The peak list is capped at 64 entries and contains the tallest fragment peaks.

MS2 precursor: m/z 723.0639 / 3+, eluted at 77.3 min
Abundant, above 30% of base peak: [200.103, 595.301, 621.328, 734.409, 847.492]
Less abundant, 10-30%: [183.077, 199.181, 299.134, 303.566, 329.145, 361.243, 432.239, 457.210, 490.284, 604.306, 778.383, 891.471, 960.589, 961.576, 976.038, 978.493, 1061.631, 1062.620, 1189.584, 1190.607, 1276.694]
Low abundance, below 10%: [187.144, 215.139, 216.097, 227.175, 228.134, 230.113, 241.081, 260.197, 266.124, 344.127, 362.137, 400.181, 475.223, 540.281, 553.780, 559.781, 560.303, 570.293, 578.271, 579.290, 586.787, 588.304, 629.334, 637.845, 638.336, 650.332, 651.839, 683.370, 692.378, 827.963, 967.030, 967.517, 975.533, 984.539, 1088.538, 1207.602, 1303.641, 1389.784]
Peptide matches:
- AQEALHQLSQTLILMETIK: 0.99
Elemental formula: C95H163N25O30S; Calculated monoisotopic mass: 2166.1718 Da; Cleavages seen: 16 of 18; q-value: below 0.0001; Source protein: Perilipin (PLIN3, Q3SX32); Residues: 269-287; Organism: Bos taurus; Measured neutral mass: 2166.170 Da; Stretches of unproven order: A1-Q2, I18-K19
Peaks accounted for: b2-NH3 = 183.077 | internal TL-CO = 187.144 | internal LI-CO = 199.181 | b2 = 200.103 | internal TL = 215.139 | internal SQ = 216.097 | internal LI = 227.175 | internal QT = 230.113 | y2 = 260.197 | internal HQ = 266.124 | b3 = 329.145 | internal MET-H2O = 344.127 | y3 = 361.243 | internal MET = 362.137 | b4 = 400.181 | internal LMET = 475.223 | y4 = 490.284 | b10²⁺ = 553.780 | b11-H2O²⁺ = 595.301 | b11²⁺ = 604.306 | y5 = 621.328 | b6 = 650.332 | b12-H2O²⁺ = 651.839 | y6 = 734.409 | b7 = 778.383 | y14²⁺ = 827.963 | y7 = 847.492 | b8 = 891.471 | y8 = 960.589 | y17-H2O²⁺ = 975.533 | y17-NH3²⁺ = 976.038 | b9 = 978.493 | y17²⁺ = 984.539 | y9 = 1061.631 | b10-H2O = 1088.538 | b11-H2O = 1189.584 | b11 = 1207.602 | y11 = 1276.694 | b12-NH3 = 1303.641 | y12 = 1389.784

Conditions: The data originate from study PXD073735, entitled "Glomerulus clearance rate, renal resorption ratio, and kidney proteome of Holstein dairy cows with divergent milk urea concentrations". The sample was prepared from Bos taurus. Experimental condition: strain: German Holstein; material: kidney cortex and medulla; medium: total mixed ration, 15% crude protein. The proteins underwent trypsin digestion. Instrument for these spectra: Q Exactive HF.